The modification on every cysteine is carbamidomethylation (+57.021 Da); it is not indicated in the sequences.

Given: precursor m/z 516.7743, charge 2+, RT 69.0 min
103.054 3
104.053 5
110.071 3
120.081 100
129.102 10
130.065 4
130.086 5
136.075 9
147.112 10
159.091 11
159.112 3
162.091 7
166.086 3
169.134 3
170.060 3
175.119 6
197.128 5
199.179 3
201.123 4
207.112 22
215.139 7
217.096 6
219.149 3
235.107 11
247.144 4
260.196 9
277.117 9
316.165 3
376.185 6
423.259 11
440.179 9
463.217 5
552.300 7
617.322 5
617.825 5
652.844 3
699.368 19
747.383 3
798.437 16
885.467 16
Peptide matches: {"FSVFEYLK": 0.99}
Formula: C52H73N9O13 | Share of listed intensity explained: 77% | Bond coverage: 7 of 7 | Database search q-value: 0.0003 | Residues the ladder does not order: none
Peak assignments: 120.081 is immonium F, 207.112 is a2, 699.368 is y5, 885.467 is y7, 798.437 is y6, 423.259 is y3, 235.107 is b2, 129.102 is y1-H2O, 147.112 is y1, 136.075 is immonium Y, 260.196 is y2, 277.117 is internal-FE, 440.179 is internal-FEY, 552.300 is y4, 217.096 is b2-H2O, 376.185 is internal-VFE, 130.086 is y1-NH3, 463.217 is internal-SVFE, 247.144 is internal-VF, 316.165 is b3-H2O, 219.149 is internal-VF-CO

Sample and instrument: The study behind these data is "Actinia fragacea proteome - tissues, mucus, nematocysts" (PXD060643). Sample: Actinia fragacea. Digest: trypsin. Instrument used: Q Exactive HF.